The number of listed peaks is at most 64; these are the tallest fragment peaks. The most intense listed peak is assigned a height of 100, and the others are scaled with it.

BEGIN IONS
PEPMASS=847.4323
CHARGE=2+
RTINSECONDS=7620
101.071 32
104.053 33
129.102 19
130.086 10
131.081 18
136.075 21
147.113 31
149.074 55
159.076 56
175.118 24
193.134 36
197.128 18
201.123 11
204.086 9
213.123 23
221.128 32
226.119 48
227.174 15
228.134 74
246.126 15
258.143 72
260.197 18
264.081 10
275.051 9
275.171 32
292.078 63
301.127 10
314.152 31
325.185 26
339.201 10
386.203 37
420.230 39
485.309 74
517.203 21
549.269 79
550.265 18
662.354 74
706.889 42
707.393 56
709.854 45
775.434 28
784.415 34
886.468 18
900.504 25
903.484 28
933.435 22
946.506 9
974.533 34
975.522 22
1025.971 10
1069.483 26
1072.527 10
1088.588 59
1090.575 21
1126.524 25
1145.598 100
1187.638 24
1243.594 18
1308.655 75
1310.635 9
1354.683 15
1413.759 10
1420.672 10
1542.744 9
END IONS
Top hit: SAVQYGNAQIIEC[Carbamidomethyl]LK (prob. 99%)
Modified residues: carbamidomethylation on C13; Molecular formula: C73H120N20O24S; Precursor error: -0.3 ppm; Intensity explained: 49%; Bond coverage: 13 of 14; Protein's organism: Homo sapiens; Measured neutral mass: 1692.850 Da; Order not shown by the fragments: S1-A2
Ions assigned: 101.071 -> imm Q, 129.102 -> y1-H2O, 130.086 -> y1-NH3, 131.081 -> a2, 136.075 -> imm Y, 147.113 -> y1, 159.076 -> b2, 227.174 -> int II, 228.134 -> int VQ, 258.143 -> b3, 260.197 -> y2, 386.203 -> b4, 420.230 -> y3, 549.269 -> b5, 662.354 -> y5, 709.854 -> y12-H2O++, 775.434 -> y6, 886.468 -> y7-NH3, 903.484 -> y7, 974.533 -> y8, 1088.588 -> y9, 1145.598 -> b11, 1308.655 -> y11

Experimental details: Source species: Homo sapiens. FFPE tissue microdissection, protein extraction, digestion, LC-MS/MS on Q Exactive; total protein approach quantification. Sample conditions: material: colorectal tissue, microdissected cells (FFPE); clinical group: adenoma. How were the ions fragmented? By HCD.